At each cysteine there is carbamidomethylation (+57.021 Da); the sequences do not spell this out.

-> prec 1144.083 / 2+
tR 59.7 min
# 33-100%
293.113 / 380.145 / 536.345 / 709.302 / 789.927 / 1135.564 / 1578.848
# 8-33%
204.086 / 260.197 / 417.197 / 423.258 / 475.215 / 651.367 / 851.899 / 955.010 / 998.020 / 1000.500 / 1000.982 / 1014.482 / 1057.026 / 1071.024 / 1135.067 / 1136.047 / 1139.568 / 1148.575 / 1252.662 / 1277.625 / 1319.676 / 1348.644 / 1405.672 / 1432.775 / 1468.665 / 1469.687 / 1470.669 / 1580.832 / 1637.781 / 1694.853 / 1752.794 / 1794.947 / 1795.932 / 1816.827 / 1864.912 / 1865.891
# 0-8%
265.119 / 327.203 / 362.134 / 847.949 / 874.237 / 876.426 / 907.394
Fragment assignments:
260.20: y2+
423.26: y3+
536.35: y4+
651.37: y5+
1139.57: y9+
1252.66: y10+
1578.85: y13+
789.93: y13++
1794.95: y15+
998.02: y17++
293.11: b2+
380.15: b3+
709.30: b6+
907.39: b8+
1148.58: b10+
1277.63: b11+
1348.64: b12+
876.43: b15++
1864.91: b16+
1014.48: b17++
1071.02: b18++
362.13: b3-H2O+
475.22: b4-H2O+
265.12: a2+
1135.07: prec-H2O++
1135.56: prec-NH3++
327.20: internal PTK
417.20: internal SLTD
Possible sequences:
1. YESLTDPTKLEACKDLYIK (firm, 99%)
Molecular formula: C102H163N23O34S
Monoisotopic mass: 2286.1454 Da
Bonds covered: 14 of 18
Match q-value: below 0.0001
From protein: Heat shock protein 83 (A0A7M7GKI1)
Residues: 60-78
Protein's organism: Nasonia vitripennis
Residues the ladder does not order: Y1-E2, T5-D6, P7-T8, C13-K14

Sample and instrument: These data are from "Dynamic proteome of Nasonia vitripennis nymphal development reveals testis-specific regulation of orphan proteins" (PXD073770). Sample organism: Nasonia vitripennis. Digestion: trypsin. Instrument | Q Exactive HF.